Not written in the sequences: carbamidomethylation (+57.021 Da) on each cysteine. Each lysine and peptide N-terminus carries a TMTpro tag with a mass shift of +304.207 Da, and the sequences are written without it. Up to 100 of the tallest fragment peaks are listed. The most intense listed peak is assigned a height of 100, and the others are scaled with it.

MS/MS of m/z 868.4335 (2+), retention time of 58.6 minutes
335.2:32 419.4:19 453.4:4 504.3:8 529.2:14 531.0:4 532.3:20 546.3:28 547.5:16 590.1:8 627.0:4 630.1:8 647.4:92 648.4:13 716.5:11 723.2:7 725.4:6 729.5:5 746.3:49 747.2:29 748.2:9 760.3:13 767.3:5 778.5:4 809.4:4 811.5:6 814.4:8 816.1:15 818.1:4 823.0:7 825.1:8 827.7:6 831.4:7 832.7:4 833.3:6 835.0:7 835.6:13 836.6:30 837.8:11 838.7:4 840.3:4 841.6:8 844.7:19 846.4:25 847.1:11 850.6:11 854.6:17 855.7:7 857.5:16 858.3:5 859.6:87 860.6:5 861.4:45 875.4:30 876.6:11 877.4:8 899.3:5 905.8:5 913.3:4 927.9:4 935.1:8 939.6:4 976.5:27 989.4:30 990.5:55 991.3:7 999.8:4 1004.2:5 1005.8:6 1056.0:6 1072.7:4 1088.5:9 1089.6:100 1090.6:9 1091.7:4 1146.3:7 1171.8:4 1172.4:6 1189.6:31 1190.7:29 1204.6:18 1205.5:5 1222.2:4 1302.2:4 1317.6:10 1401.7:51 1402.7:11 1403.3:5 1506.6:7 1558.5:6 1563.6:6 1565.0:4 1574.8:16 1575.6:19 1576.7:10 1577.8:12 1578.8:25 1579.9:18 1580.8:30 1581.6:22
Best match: NIDIN[Deamidated]DVTPNCR
Reliability: 0.65
Runners-up: NIDINDVTPN[Deamidated]CR [0.35]
These differ only in where the modification sits.
Observed mass: 1734.852 Da
Interpreted peaks, taking the likeliest candidate: 335.2 (y2+), 419.4 (b1+), 504.3 (a2+), 529.2 (y4-NH3+), 532.3 (b2+), 546.3 (y4+), 647.4 (y5+ or b3+), 729.5 (y6-NH3+), 746.3 (y6+), 747.2 (y6+ M+1), 760.3 (b4+), 857.5 (b5-H2O+), 859.6 (precursor-H2O++), 861.4 (y7+), 875.4 (b5+), 876.6 (b5+ M+1), 976.5 (y8+), 990.5 (b6+), 991.3 (b6+ M+1), 1089.6 (y9+ or b7+), 1204.6 (y10+), 1205.5 (y10+ M+1), 1317.6 (y11+), 1401.7 (b10+), 1402.7 (b10+ M+1)

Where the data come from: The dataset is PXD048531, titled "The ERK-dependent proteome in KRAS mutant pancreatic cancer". The sample is from Homo sapiens. The sample: material: cultured cells; health: pancreatic ductal adenocarcinoma (KRAS mutant); extract: total peptides (global proteome); multiplexed conditions: SCH772984 1 uM vs vehicle (DMSO), 1 h and 24 h; fraction: 8. Digestion enzyme: trypsin. The spectra come from Orbitrap Fusion Lumos, and fragmentation was by CID. Low-resolution MS/MS; allow 0.5 m/z on fragment masses.